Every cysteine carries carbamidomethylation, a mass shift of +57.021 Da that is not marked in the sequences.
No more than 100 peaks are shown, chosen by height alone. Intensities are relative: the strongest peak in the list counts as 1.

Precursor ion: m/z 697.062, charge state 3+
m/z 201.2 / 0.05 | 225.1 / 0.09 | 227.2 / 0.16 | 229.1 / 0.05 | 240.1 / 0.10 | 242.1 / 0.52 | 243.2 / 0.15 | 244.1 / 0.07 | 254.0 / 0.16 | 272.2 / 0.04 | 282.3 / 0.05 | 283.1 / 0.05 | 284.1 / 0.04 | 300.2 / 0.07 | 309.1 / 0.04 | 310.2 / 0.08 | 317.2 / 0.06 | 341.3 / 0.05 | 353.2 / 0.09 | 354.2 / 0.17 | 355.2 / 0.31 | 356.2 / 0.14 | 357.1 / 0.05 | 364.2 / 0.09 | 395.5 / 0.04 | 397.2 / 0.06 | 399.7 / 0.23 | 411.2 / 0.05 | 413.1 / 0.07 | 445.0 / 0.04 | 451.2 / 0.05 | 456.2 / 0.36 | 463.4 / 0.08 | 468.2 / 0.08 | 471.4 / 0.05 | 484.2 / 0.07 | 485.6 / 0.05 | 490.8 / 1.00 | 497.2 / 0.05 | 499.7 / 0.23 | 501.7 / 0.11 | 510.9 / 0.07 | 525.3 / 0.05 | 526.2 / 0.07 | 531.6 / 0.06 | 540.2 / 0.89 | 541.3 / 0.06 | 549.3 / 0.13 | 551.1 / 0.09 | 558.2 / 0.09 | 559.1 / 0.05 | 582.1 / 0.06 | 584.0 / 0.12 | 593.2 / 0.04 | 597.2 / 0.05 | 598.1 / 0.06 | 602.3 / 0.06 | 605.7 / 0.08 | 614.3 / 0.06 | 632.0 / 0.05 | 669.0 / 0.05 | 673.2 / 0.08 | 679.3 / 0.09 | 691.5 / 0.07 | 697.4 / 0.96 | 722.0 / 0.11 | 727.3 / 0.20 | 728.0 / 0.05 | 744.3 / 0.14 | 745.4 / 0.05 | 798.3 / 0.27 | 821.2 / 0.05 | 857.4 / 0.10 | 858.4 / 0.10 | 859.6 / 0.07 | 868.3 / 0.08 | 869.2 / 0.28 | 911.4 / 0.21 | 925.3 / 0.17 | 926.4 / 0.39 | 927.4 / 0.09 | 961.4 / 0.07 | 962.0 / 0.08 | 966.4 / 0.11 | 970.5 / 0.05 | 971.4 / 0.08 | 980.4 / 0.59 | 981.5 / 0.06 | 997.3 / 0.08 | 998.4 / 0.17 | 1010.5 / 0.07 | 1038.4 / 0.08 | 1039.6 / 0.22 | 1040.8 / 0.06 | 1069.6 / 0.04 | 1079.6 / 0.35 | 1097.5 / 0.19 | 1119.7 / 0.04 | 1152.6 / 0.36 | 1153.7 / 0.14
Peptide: YSERVLNSTGALALKEIPK 0.90
Modified residues: none
Monoisotopic mass: 2088.1579 Da
Backbone bonds with an ion: 5 of 18
Protein match: Dihydrolipoyl dehydrogenase (pdhD, P21880)
Taxon: Bacillus subtilis
Precursor neutral mass: 2088.164 Da
Assignments:
  364.2 y6++
  399.7 y7++
  456.2 y8++
  468.2 y4-H2O+
  727.3 y6+
  728.0 y14++
  798.3 y7+
  911.4 y8+
  1039.6 y10+

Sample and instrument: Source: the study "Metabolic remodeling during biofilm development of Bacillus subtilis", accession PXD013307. The sample under study is from Bacillus subtilis subsp. subtilis NCIB 3610 = ATCC 6051 = DSM 10. Sample details: strain: NCIB 3610; material: pellicle biofilm cells; time: 32 h. Digestion enzyme: trypsin. Dissociation method: HCD. Low-resolution MS/MS; allow 0.5 m/z on fragment masses.